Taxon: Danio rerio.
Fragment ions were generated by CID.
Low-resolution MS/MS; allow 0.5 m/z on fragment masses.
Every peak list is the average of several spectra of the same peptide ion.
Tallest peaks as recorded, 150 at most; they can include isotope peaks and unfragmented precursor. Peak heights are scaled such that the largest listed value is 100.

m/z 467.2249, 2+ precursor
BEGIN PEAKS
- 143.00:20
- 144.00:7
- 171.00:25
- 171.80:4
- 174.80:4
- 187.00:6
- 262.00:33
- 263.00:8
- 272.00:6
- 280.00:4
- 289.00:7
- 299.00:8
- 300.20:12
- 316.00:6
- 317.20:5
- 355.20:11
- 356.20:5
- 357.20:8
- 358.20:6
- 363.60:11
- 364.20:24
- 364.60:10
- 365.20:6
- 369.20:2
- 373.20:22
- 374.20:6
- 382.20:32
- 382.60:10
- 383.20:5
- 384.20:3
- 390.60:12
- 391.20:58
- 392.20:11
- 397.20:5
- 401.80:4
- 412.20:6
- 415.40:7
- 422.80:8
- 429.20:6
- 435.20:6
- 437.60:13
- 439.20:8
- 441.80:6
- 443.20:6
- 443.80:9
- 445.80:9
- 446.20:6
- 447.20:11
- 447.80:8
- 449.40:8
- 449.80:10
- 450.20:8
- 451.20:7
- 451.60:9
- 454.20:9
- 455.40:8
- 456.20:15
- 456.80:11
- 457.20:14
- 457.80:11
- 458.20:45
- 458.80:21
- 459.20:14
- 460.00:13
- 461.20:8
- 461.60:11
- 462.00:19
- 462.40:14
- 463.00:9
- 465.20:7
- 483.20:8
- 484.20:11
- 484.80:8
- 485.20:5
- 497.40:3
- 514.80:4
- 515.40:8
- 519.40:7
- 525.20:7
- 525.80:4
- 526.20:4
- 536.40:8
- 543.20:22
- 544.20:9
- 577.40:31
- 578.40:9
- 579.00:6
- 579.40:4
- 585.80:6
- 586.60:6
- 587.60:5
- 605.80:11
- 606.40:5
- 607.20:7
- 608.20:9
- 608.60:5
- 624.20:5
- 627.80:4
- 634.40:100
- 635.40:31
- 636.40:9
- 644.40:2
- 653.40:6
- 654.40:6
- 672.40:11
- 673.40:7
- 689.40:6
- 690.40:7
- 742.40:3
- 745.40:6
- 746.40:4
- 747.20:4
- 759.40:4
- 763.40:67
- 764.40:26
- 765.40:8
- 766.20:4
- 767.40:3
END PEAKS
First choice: GLEGWESR
ID confidence: confident
Intensity explained: 44%
Taxon: Danio rerio
Order not fixed by the main ion series: G1-L2
Peak assignments: 634.40 y5 | 763.40 y6 | 391.20 y3 | 458.20 prec-H2O++ | 262.00 y2 | 382.20 y6++ | 577.40 y4 | 635.40 y5 13C | 764.40 y6 13C | 171.00 b2 | 373.20 y3-H2O or y6-H2O++ | 543.20 b5 | 143.00 a2 | 300.20 b3 | 392.20 y3 13C | 672.40 b6 | 578.40 y4 13C | 544.20 b5 13C | 357.20 b4 | 759.40 b7